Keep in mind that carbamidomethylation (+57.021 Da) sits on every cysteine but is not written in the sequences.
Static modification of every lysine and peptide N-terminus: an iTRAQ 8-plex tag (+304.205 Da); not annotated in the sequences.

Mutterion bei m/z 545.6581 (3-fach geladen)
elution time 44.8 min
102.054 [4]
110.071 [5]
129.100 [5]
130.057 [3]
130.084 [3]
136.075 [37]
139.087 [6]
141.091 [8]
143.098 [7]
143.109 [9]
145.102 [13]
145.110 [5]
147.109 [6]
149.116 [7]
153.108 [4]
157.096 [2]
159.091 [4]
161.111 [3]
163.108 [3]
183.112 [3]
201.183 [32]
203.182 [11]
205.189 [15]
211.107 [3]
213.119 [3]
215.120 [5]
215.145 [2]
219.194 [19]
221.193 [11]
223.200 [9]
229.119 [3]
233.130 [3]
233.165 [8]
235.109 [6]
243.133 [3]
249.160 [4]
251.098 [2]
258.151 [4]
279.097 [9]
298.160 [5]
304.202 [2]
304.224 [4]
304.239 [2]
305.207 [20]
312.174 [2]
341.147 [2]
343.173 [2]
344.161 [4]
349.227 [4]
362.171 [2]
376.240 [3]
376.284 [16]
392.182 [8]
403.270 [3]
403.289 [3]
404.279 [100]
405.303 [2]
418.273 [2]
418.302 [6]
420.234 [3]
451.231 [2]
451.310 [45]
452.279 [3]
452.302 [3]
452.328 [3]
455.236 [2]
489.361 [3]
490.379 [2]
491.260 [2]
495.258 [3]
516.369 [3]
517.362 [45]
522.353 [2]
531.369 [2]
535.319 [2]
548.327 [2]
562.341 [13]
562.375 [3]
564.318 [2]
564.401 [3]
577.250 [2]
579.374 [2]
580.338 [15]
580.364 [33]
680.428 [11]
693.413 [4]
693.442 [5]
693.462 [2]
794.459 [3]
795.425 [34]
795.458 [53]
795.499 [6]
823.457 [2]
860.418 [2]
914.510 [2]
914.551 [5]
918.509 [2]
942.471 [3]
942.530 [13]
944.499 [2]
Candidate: VIYDFIEK (99%)
Modified residues: only the fixed ones; Theoretical neutral mass: 1633.9541 Da; Precursor mass error: -1.0 ppm; Matched intensity: 48%; Neutral mass: 1633.952 Da
Fragment matches:
immonium E	102.054
immonium Y	136.075
internal IE	243.133
internal YD	279.097
a1	376.284
internal IYD	392.182
b1	404.279
y1	451.310
a2	489.361
b2	517.362
y2-H2O	562.341
y2	580.364
b3	680.428
y3	693.442
b4	795.458
b5	942.530

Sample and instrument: Sample from Felis catus. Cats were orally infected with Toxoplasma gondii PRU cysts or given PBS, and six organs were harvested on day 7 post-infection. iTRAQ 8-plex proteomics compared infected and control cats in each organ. Recorded for this sample: time: 7 days post-infection. The protease used was trypsin. The measurements were made on TripleTOF 5600.